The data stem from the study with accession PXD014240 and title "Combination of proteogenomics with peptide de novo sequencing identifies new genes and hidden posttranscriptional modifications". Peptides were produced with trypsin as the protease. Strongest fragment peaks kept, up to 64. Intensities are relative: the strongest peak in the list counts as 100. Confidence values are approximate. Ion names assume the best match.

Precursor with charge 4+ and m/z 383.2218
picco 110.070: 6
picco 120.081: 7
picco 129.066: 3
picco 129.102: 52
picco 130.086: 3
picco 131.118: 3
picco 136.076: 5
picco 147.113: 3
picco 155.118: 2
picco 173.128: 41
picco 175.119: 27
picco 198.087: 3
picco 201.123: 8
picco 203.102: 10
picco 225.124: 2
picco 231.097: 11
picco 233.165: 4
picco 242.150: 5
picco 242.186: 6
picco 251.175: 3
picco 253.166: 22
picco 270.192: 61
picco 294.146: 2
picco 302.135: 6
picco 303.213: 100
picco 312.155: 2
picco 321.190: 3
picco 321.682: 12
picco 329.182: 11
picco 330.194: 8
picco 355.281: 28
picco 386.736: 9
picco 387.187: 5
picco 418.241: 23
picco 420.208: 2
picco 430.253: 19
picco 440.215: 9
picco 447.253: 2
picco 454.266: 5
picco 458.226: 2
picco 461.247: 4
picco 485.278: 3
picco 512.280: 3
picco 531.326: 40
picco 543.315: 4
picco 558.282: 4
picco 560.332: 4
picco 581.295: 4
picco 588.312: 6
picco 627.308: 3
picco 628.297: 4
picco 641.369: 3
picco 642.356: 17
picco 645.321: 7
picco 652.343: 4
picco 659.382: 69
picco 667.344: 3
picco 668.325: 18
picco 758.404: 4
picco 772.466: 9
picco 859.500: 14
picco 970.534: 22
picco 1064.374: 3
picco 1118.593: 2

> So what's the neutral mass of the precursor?
First m/z − 1.00728, then × 4: 1528.858 Da.

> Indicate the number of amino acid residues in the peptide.
Peptide length = 13 residues.

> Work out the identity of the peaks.
175.119  y_1 +R
303.213  y_2 +K
418.241  y_3 +D
531.326  y_4 +L
659.382  y_5 +Q
330.194  y_5++
772.466  y_6 +L
386.736  y_6++
859.500  y_7 +S
430.253  y_7++
242.186  b_2 +IK
543.315  b_5 +TEA
758.404  b_7 +QS
641.369  y_5-H2O
642.356  y_5-NH3
321.190  y_5-H2O++
321.682  y_5-NH3++
970.534  y_8-NH3
485.278  y_8-H2O++
454.266  b_4-H2O
173.128  SL-CO internal
201.123  SL internal
203.102  TE-CO internal
231.097  TE internal
242.150  LQ internal
302.135  TEA internal
329.182  QSL internal

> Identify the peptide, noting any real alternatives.
1) IKTEAQSLQLDKR | 99%